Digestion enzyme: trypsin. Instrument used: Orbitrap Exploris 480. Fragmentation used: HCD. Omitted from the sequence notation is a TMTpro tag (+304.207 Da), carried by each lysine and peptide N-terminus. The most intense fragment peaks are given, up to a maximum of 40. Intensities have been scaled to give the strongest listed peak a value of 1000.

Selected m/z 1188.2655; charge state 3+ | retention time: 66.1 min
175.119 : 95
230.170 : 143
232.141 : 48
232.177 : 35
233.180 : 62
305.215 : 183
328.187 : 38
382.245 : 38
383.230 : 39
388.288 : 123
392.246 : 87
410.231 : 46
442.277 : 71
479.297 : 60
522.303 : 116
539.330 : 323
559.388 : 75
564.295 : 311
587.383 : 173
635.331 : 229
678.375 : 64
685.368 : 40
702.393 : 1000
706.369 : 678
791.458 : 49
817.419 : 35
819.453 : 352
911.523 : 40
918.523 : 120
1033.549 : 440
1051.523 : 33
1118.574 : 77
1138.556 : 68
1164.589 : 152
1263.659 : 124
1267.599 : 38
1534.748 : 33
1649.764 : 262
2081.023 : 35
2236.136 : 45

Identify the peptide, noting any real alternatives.
* SGDAAIVDMVPGKPM[Oxidation]CVESFSDYPPLGR | 99%

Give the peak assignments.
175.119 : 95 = y1
230.170 : 143 = unassigned
232.141 : 48 = y2
232.177 : 35 = unassigned
233.180 : 62 = unassigned
305.215 : 183 = intact tag
328.187 : 38 = internal IVD
382.245 : 38 = unassigned
383.230 : 39 = unassigned
388.288 : 123 = unassigned
392.246 : 87 = b1
410.231 : 46 = unassigned
442.277 : 71 = y4
479.297 : 60 = unassigned
522.303 : 116 = y5-NH3
539.330 : 323 = y5
559.388 : 75 = unassigned
564.295 : 311 = b3
587.383 : 173 = internal PGK
635.331 : 229 = b4
678.375 : 64 = a5
685.368 : 40 = y6-NH3
702.393 : 1000 = y6
706.369 : 678 = b5
791.458 : 49 = a6
817.419 : 35 = y7
819.453 : 352 = b6
911.523 : 40 = unassigned
918.523 : 120 = b7
1033.549 : 440 = b8
1051.523 : 33 = y9
1118.574 : 77 = unassigned
1138.556 : 68 = y10
1164.589 : 152 = b9
1263.659 : 124 = b10
1267.599 : 38 = y11
1534.748 : 33 = unassigned
1649.764 : 262 = y15-CH4SO
2081.023 : 35 = unassigned
2236.136 : 45 = y18-CH4SO

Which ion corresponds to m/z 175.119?
The ion y1 accounts for m/z 175.119: the last residue (R), charge 1+.